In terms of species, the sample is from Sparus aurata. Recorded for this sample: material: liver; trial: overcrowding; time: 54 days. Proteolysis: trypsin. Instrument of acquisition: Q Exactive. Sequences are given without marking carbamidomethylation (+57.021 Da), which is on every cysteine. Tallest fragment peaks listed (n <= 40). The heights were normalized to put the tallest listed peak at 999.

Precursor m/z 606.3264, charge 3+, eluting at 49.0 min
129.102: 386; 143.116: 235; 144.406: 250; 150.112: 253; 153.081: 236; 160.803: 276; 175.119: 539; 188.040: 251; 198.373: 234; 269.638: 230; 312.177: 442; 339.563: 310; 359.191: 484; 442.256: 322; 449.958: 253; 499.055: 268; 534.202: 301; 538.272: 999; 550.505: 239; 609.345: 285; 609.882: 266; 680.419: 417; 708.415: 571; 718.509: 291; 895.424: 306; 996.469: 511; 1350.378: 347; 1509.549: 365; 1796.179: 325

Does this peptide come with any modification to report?
None.

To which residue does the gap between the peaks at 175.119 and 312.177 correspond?
A residue mass of 137.059, that of histidine (H), matches the observed gap of 137.058.

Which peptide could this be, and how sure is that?
LNRPQVITDELPEHR - 0.99

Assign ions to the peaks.
175.119 (y1+), 269.638 (y4++), 312.177 (y2+), 538.272 (y4+), 609.345 (b5+), 680.419 (a6+), 708.415 (b6+), 895.424 (y7+), 996.469 (y8+)

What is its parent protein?
Adipocyte plasma membrane-associated protein (APMAP, A0A671Y6K2), residues 12 to 26.

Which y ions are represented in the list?
y1, y2, y4, y7 and y8.